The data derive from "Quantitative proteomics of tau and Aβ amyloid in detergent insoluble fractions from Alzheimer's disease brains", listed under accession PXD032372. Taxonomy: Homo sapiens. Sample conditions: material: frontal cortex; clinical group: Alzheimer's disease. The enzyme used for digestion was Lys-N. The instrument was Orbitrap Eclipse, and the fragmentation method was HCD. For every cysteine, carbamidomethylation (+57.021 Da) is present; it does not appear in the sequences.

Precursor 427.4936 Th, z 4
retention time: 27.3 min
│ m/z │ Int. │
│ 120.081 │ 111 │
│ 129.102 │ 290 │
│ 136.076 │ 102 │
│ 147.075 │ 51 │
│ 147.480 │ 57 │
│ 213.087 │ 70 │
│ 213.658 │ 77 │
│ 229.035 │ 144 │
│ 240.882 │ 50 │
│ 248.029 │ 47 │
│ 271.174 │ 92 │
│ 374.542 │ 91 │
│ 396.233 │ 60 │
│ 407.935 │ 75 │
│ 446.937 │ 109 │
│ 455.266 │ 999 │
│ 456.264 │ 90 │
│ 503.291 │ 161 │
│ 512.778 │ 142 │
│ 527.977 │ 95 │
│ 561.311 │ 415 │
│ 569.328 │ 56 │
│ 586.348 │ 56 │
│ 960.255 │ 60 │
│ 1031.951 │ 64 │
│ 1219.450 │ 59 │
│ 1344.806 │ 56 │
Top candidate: KKTLDPDPAIRRPAE (90%)
PTMs: none
Molecular formula: C74H127N23O23
Calculated monoisotopic mass: 1705.9475 Da
From protein: Exportin-2 (CSE1L, P55060)
Species: Homo sapiens
Assignments: 129.102 -> b2++; 213.087 -> int DP; 374.542 -> y10+++; 455.266 -> y8++; 512.778 -> y9++; 561.311 -> y10++; 569.328 -> b5-NH3; 586.348 -> b5